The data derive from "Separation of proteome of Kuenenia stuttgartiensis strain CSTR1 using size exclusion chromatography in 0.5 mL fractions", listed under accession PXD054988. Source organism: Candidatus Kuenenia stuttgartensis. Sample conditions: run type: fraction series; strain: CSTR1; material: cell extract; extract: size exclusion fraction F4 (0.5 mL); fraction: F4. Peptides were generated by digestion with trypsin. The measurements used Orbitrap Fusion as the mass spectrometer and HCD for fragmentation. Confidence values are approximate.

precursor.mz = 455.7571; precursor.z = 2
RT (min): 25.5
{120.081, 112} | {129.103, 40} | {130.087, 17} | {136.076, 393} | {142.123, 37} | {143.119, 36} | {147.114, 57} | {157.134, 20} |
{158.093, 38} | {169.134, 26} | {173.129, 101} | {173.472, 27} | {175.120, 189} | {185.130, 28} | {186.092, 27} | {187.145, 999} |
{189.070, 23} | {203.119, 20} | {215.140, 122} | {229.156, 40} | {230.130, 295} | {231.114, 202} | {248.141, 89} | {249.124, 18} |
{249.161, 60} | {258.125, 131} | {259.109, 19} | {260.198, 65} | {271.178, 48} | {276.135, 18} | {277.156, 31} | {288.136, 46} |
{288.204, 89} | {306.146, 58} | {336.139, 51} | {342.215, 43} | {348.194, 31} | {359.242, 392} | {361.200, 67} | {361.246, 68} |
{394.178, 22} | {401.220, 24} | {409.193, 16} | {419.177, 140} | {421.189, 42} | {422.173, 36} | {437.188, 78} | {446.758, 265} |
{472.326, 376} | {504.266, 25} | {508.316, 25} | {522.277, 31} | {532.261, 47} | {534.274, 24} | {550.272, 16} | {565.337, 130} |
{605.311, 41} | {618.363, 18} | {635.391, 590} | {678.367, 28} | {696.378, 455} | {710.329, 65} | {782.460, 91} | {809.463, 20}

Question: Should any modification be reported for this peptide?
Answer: None.

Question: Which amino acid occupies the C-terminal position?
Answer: Lysine [K].

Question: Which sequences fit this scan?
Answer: TIMGFTIK
Assignment confidence: 99%

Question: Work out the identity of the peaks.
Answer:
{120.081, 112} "imm(F)" | {129.103, 40} "y1-H2O+" | {130.087, 17} "y1-NH3+" | {136.076, 393} "unknown" | {142.123, 37} "unknown" | {143.119, 36} "unknown" | {147.114, 57} "y1+" | {157.134, 20} "unknown" |
{158.093, 38} "unknown" | {169.134, 26} "unknown" | {173.129, 101} "unknown" | {173.472, 27} "unknown" | {175.120, 189} "unknown" | {185.130, 28} "unknown" | {186.092, 27} "unknown" | {187.145, 999} "a2+" |
{189.070, 23} "unknown" | {203.119, 20} "unknown" | {215.140, 122} "b2+" | {229.156, 40} "unknown" | {230.130, 295} "unknown" | {231.114, 202} "unknown" | {248.141, 89} "unknown" | {249.124, 18} "unknown" |
{249.161, 60} "unknown" | {258.125, 131} "unknown" | {259.109, 19} "unknown" | {260.198, 65} "y2+" | {271.178, 48} "unknown" | {276.135, 18} "unknown" | {277.156, 31} "unknown" | {288.136, 46} "internal GFT-H2O" |
{288.204, 89} "unknown" | {306.146, 58} "internal GFT" | {336.139, 51} "internal MGF" | {342.215, 43} "unknown" | {348.194, 31} "unknown" | {359.242, 392} "unknown" | {361.200, 67} "unknown" | {361.246, 68} "y3+" |
{394.178, 22} "unknown" | {401.220, 24} "unknown" | {409.193, 16} "unknown" | {419.177, 140} "unknown" | {421.189, 42} "unknown" | {422.173, 36} "unknown" | {437.188, 78} "internal MGFT" | {446.758, 265} "precursor-H2O++" |
{472.326, 376} "unknown" | {504.266, 25} "unknown" | {508.316, 25} "y4+" | {522.277, 31} "a5+" | {532.261, 47} "b5-H2O+" | {534.274, 24} "unknown" | {550.272, 16} "b5+" | {565.337, 130} "y5+" |
{605.311, 41} "unknown" | {618.363, 18} "unknown" | {635.391, 590} "unknown" | {678.367, 28} "y6-H2O+" | {696.378, 455} "y6+" | {710.329, 65} "unknown" | {782.460, 91} "unknown" | {809.463, 20} "y7+"
Further peaks fit a co-eluting peptide: QFYLALR (2+, m/z 455.76): 175.12 is y1+ | 276.14 is b2+ | 288.20 is y2+ | 359.24 is y3+ | 472.33 is y4+ | 635.39 is y5+ | 782.46 is y6+